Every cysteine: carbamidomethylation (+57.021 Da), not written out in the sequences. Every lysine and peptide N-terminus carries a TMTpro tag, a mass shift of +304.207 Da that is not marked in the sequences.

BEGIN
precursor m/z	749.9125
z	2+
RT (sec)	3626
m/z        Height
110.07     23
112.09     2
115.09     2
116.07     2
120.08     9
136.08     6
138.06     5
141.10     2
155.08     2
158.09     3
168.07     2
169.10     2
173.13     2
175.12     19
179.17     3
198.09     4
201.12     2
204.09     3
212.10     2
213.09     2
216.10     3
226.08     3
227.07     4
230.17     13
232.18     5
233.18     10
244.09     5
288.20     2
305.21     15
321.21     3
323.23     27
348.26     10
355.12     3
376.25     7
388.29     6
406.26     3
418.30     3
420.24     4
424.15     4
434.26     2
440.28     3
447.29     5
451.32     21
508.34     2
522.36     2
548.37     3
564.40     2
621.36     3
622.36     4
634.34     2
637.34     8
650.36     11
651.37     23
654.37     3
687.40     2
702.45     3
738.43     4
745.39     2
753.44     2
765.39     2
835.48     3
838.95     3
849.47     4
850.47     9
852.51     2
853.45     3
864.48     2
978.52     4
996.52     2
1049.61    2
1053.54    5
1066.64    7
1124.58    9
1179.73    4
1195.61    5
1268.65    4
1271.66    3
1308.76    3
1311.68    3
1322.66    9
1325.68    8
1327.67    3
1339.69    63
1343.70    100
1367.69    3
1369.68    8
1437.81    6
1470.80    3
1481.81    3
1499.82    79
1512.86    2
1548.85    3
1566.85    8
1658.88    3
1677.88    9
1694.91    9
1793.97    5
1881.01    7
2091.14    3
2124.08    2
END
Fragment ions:
y1+	175.12
y2+	288.20
y5+	650.36
y6+	765.39
b1+	376.25
b2+	447.29
b4+	621.36
b6+	849.47
y1-NH3+	158.09
a1+	348.26
imm. R-NH3	112.09
imm. F	120.08
intact tag	305.21
Top hit: AASSIDQFSIR (90%)
Mods: only the fixed ones | Theoretical neutral mass: 1497.8112 Da | Precursor mass error: -0.5 ppm | Explained intensity: 12% | Protein's organism: Rattus norvegicus | Residues the ladder does not order: Q7-S9

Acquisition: Organism of origin: Rattus norvegicus. Experimental condition: material: hippocampus; time: aged (70 weeks old at start); tmt mix: ethanol gavage and water gavage rats; fraction: 1. Proteolytic enzyme: trypsin. The instrument was Q Exactive HF.